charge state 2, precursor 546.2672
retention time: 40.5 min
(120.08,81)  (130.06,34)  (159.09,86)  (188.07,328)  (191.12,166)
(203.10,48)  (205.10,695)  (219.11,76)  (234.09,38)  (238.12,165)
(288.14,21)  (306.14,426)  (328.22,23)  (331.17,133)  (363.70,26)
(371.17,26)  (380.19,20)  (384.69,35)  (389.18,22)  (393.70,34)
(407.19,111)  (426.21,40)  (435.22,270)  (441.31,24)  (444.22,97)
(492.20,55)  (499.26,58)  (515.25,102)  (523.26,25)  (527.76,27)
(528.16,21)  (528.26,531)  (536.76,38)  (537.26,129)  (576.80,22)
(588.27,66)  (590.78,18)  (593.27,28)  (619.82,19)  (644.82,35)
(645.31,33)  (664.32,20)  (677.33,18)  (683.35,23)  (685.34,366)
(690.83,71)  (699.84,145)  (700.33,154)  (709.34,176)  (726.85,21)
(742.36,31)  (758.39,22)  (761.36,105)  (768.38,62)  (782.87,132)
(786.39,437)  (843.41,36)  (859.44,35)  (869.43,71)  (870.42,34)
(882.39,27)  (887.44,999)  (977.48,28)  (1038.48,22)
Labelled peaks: [(205.10, "y1+ +W"), (306.14, "y2+ +T"), (407.19, "y3+ +T"), (593.27, "y4+ +W"), (664.32, "y5+ +A"), (761.36, "y6+ +P"), (331.17, "b3+ +SSR"), (499.26, "b5+ +PA"), (685.34, "b6+ +W"), (786.39, "b7+ +T"), (393.70, "b7++"), (887.44, "b8+ +T"), (444.22, "b8++"), (288.14, "y2-H2O+"), (389.18, "y3-H2O+"), (768.38, "b7-H2O+"), (384.69, "b7-H2O++"), (869.43, "b8-H2O+"), (435.22, "b8-H2O++"), (758.39, "a7+"), (859.44, "a8+"), (537.26, "prec-H2O++"), (203.10, "internal-TT"), (159.09, "immonium W")]
Peptide: SSRPAWTTW
Posterior probability: 0.99
Also possible: nothing close
PTMs: none | Precursor mass error: +0.2 ppm | Share of listed intensity explained: 59% | Observed mass: 1090.520 Da

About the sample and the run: Fragmentation by HCD. No biological sample was used; the peptides were synthesised.